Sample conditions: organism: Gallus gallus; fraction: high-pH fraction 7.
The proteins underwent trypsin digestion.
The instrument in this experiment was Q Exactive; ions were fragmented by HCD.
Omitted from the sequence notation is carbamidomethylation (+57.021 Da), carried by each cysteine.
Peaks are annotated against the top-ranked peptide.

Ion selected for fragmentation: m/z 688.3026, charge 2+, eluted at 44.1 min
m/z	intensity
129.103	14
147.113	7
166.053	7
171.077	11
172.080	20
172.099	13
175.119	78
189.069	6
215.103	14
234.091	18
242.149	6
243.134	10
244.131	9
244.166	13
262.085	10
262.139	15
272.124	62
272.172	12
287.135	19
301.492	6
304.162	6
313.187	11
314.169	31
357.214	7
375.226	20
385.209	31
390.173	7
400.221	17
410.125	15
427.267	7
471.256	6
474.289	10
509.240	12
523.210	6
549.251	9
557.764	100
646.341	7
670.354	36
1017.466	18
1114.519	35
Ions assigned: y1 +K 147.113, y4 +NQC 549.251, y8 1017.466, y8^2 509.240, y9 +P 1114.519, y9^2 557.764, b2 +CT 262.085, y1-18 129.103, a2 234.091
Top hit: CTPPIEENQCK (confidence 90%)
Modifications: only the fixed ones
Theoretical neutral mass: 1374.5908 Da
Precursor mass error: -0.1 ppm
Share of listed intensity explained: 30%
Bonds covered: 4 of 10
Source protein: Plexin-B2 (PLXNB2, A0A8V0X4N3)
Protein positions: 82-92
Species: Gallus gallus
Residues whose order the peaks leave open: C1-T2, P4-E7, N8-C10